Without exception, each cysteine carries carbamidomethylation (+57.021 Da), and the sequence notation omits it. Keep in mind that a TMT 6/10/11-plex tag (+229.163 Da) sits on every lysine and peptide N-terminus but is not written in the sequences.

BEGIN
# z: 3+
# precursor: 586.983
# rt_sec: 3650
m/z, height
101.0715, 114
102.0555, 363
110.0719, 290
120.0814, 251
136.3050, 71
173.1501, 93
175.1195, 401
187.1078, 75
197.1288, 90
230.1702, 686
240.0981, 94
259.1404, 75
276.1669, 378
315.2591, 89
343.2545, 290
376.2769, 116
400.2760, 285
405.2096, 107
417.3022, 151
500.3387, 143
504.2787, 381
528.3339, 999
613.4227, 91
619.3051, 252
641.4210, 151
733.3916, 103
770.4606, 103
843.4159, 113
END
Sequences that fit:
1) IGQLEEQLDVETR, 0.99
Modified residues: only the fixed ones
Chemical formula: C72[13C]4H128N19[15N]O27
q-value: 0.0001
Observed mass: 1757.927 Da
Order taken from the database: E6-L8
Labelled peaks: 101.0715 imm. Q, 102.0555 imm. E, 175.1195 y1, 230.1702 cleaved tag, 259.1404 y2-NH3, 276.1669 y2, 315.2591 a1, 343.2545 b1, 400.2760 b2, 405.2096 y3, 500.3387 a3, 504.2787 y4, 528.3339 b3, 613.4227 a4, 619.3051 y5, 641.4210 b4, 770.4606 b5, 843.4159 y7-NH3

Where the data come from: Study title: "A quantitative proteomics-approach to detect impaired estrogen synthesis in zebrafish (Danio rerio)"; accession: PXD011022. The sample analysed here came from Danio rerio. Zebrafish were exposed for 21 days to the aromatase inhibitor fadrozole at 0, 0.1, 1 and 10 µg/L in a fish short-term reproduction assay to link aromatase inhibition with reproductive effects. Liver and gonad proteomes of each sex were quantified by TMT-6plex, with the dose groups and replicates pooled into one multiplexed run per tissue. Conditions of this sample: material: liver; time: 21 days exposure. The proteins were cleaved with trypsin. Instrument: Q Exactive.